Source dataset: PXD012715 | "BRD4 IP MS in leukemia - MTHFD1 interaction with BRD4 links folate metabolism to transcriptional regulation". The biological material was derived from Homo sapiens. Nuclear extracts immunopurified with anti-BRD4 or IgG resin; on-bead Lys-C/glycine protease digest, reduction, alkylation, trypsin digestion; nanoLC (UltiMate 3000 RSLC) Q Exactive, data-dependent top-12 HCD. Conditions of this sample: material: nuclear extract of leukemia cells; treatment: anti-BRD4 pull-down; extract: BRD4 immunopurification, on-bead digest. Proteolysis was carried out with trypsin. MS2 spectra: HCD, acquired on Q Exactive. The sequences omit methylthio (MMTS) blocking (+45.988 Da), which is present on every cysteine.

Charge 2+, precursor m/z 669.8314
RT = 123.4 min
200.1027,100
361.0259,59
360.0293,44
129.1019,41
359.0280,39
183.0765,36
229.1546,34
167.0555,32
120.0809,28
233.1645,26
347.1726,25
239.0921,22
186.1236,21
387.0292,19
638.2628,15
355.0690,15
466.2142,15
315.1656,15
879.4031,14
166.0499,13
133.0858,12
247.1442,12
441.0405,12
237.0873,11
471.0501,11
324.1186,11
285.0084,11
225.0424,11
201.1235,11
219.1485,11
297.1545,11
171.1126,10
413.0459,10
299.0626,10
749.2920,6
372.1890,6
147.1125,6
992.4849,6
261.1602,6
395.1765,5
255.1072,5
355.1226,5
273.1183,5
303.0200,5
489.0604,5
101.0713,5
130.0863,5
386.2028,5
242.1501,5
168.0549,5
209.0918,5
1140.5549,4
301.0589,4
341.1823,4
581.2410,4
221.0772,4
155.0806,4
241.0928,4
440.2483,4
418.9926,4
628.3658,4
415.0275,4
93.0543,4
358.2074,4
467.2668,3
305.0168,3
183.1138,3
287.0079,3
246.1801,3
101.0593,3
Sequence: AQFILQGDACVK
Probability: 0.99
Next best: n/a
Modifications: only the fixed ones; Monoisotopic mass: 1337.6472 Da; Precursor mass error: +0.8 ppm; Organism: Bos taurus; Precursor neutral mass: 1337.648 Da
Fragment assignments:
147.1125	y1
246.1801	y2
395.1765	y3
466.2142	y4
581.2410	y5
638.2628	y6
879.4031	y8
992.4849	y9
200.1027	b2
347.1726	b3
129.1019	y1-H2O
130.0863	y1-NH3
229.1546	y2-NH3
749.2920	y7-NH3
183.0765	b2-NH3
101.0713	Imm-Q
120.0809	Imm-F